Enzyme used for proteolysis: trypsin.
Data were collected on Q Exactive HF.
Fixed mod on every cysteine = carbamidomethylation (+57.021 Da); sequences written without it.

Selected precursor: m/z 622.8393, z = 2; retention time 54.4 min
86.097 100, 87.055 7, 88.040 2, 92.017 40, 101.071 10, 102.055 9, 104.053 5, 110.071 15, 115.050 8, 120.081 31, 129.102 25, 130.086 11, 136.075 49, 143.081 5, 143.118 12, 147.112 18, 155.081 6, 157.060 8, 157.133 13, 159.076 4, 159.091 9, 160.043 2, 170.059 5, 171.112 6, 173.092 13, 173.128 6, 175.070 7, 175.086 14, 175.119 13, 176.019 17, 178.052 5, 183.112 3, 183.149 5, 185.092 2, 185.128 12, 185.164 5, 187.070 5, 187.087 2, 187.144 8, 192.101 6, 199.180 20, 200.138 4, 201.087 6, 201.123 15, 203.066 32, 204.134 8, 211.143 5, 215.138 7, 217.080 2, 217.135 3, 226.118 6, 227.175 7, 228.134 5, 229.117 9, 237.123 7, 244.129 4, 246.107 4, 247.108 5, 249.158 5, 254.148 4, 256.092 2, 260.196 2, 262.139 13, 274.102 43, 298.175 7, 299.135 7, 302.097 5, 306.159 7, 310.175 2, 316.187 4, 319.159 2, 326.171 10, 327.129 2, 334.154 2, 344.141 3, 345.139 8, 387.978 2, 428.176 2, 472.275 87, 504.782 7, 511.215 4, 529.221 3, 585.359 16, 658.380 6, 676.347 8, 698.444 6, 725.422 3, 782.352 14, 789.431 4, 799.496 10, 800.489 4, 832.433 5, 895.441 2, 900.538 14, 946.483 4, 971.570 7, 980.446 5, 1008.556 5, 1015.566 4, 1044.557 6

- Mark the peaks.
  y1 147.112 | y2 262.139 | y4 472.275 | y5 585.359 | y6 698.444 | y7 799.496 | y8 900.538 | y9 971.570 | b2 203.066 | b3 274.102 | b4 345.139 | y1-H2O 129.102 | y1-NH3 130.086 | y2-H2O 244.129 | b3-H2O 256.092 | b4-H2O 327.129 | b5-H2O 428.176 | b6-H2O 529.221 | a2 175.070 | a3 246.107 | internal-TTI-H2O 298.175 | internal-TTI 316.187 | internal-PLD 326.171 | imm. L/I 86.097 | imm. D 88.040

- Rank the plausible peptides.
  {"SDAATTIIPLDK": 0.99}

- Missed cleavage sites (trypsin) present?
  It has none.

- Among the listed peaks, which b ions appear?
  b2, b3 and b4.

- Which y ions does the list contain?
  y1, y2, y4, y5, y6, y7, y8 and y9.

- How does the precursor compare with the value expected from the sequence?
  By calculation the m/z is 622.8403, which means an error of -1.6 ppm.